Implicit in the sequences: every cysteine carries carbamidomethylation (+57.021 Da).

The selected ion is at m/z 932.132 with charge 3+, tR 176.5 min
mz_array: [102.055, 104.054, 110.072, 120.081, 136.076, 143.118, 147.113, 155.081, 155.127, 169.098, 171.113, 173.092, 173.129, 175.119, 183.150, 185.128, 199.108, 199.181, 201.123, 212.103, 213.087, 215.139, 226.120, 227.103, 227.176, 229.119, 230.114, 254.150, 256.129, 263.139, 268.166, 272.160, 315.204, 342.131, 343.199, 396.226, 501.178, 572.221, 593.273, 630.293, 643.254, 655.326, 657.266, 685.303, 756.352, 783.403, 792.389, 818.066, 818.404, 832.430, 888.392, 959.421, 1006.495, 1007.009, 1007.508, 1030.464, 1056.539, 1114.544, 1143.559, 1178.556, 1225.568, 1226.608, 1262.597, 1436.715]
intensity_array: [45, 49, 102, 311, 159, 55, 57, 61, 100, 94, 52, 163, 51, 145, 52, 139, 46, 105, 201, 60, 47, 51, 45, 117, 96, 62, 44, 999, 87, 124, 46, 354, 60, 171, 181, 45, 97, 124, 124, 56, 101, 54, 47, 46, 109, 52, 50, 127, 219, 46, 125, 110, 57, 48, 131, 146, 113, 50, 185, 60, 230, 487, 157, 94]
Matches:
* ATVAPEDVSEVIFGHVLAAGCGQ(+0.98)NPVR | 0.50
* ATVAPEDVSEVIFGHVLAAGCGQN(+0.98)PVR | 0.40
The site of the modification is ambiguous.
Observed mass: 2793.374 Da
Assigned peaks for the first candidate: 175.119 [y1], 888.392 [y8], 959.421 [y9], 1030.464 [y10], 1143.559 [y11], 1436.715 [y14], 792.389 [y15++], 1006.495 [y19++], 1226.608 [y23++], 173.092 [b2], 272.160 [b3], 343.199 [b4], 783.403 [b8], 155.081 [b2-H2O], 254.150 [b3-H2O], 315.204 [a4], 143.118 [internal-VA-CO], 169.098 [internal-AP], 171.113 [internal-VA], 173.129 [internal-TV-CO], 185.128 [internal-LA], 199.108 [internal-PE-CO], 201.123 [internal-TV], 212.103 [internal-NP], 227.103 [internal-PE], 229.119 [internal-EV], 268.166 [internal-VAP], 342.131 [internal-PED], 102.055 [imm(E)], 110.072 [imm(H)], 120.081 [imm(F)]

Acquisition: Organism(s): Homo sapiens. Sample details: material: formalin-fixed paraffin-embedded tumor tissue; clinical group: diffuse large B-cell lymphoma; mixed: patient tumor and super-SILAC cell line standard; extract: tryptic peptides, strong anion exchange fractionation. Digest: trypsin. For these spectra the fragmentation method was HCD.